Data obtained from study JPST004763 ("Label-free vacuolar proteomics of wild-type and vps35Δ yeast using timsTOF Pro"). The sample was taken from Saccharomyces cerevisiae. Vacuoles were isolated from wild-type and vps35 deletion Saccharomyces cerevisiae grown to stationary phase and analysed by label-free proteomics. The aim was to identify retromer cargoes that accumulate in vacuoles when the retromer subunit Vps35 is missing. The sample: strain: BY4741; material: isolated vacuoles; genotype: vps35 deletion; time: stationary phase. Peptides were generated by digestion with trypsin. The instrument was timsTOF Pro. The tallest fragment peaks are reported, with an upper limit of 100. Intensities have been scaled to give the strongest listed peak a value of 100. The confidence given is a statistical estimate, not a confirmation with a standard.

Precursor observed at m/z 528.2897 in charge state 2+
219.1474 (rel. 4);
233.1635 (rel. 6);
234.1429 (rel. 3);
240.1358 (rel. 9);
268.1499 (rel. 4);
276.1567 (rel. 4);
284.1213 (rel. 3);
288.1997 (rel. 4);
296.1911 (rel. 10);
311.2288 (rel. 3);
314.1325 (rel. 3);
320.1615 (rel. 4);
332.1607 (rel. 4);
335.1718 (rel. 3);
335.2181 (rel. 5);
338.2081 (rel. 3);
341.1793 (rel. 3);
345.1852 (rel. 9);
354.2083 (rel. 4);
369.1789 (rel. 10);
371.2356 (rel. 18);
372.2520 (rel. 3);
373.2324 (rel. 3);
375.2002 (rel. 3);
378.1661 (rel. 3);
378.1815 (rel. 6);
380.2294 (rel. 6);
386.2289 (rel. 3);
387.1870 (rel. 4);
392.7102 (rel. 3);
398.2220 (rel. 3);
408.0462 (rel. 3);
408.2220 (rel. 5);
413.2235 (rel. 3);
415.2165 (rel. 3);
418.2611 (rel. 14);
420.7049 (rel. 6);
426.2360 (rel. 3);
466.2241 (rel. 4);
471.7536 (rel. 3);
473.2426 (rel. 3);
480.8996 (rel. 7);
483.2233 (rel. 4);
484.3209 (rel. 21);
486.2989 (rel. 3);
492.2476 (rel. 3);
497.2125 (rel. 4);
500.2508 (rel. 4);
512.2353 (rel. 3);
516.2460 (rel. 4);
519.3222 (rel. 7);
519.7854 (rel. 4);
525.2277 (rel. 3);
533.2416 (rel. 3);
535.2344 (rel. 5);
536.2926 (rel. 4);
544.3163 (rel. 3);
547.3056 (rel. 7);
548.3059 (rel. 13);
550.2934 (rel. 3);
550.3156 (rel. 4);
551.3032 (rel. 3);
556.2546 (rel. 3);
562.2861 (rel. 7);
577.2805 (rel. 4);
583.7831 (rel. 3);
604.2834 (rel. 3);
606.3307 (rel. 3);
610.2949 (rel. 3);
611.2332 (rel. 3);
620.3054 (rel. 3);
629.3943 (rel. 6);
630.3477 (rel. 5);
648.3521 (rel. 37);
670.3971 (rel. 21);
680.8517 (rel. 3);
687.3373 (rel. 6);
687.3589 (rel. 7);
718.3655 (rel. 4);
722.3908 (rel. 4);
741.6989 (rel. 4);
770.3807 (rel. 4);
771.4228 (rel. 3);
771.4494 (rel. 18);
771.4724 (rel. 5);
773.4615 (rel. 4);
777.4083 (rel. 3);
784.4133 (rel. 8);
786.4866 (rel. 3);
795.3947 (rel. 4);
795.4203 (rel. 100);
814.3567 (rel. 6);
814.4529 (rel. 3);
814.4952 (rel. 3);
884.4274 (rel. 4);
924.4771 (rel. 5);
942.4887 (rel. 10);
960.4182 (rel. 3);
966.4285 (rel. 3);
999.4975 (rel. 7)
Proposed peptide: LFFTELASK
Confidence: 99%
Elemental formula: C51H78N10O14
Theoretical neutral mass: 1054.5699 Da
Error: -4.8 ppm
Share of listed intensity explained: 35%
Cleavages seen: 6 of 8
Source protein: Condensin complex subunit 1 (YCS4, Q06156)
Position in protein: 1073-1081
Ions assigned:
  233.1635 a2
  234.1429 y2
  378.1661 internal-FTE
  380.2294 a3
  398.2220 y7²⁺
  408.2220 b3
  415.2165 internal-TELA
  418.2611 y4
  471.7536 y8²⁺
  519.7854 p-NH3²⁺
  525.2277 internal-FFTE
  547.3056 y5
  620.3054 b5-H2O
  630.3477 y6-H2O
  648.3521 y6
  777.4083 y7-H2O
  795.4203 y7
  924.4771 y8-H2O
  942.4887 y8